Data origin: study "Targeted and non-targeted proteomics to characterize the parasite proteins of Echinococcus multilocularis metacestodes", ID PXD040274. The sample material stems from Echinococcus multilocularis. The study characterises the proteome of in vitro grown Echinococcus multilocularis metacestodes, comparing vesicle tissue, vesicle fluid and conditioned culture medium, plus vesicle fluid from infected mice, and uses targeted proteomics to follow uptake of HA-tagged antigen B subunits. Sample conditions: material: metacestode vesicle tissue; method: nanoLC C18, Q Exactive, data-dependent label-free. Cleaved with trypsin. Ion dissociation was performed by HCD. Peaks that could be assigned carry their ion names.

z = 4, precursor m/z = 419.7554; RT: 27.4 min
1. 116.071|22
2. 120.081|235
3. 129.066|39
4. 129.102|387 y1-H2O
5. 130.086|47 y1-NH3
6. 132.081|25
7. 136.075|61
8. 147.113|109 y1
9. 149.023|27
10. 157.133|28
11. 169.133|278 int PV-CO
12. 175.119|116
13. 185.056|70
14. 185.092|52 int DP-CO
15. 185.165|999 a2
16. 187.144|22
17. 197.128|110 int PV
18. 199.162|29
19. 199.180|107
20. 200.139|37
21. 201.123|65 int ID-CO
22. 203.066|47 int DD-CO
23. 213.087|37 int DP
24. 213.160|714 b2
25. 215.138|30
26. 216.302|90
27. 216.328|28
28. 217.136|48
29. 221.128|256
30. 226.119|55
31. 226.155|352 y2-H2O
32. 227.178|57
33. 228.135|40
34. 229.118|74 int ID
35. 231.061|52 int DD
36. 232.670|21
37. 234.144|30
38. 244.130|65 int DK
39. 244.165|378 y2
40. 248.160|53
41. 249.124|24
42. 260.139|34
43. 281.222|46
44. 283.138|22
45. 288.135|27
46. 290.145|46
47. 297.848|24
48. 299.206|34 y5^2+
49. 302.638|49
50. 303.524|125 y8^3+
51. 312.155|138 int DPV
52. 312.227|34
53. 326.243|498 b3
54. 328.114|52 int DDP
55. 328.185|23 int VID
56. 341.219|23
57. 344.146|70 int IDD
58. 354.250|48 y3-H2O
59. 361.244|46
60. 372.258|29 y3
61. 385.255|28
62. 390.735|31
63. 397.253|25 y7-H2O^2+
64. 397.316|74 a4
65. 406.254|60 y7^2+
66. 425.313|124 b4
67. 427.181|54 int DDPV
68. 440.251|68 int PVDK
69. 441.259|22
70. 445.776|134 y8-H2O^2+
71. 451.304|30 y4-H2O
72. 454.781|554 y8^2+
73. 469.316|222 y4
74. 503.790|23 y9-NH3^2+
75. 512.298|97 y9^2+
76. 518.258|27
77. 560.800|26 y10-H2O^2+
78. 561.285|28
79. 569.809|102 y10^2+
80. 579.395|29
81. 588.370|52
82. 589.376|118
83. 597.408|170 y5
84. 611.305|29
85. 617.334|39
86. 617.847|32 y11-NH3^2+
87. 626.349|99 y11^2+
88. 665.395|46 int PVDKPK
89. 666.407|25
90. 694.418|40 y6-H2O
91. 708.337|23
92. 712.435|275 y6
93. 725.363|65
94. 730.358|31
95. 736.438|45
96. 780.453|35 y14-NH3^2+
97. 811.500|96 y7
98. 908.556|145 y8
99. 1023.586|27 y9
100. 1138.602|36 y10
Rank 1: VILVIDDPVDKPKPK
Confidence in the match: confident, 99%
Chemical formula: C78H134N18O22
Monoisotopic mass: 1674.9920 Da
Mass error: +0.3 ppm
Share of listed intensity explained: 75%
Backbone bonds with an ion: 13 of 14
Organism: Echinococcus multilocularis
Order not fixed by the main ion series: V1-I2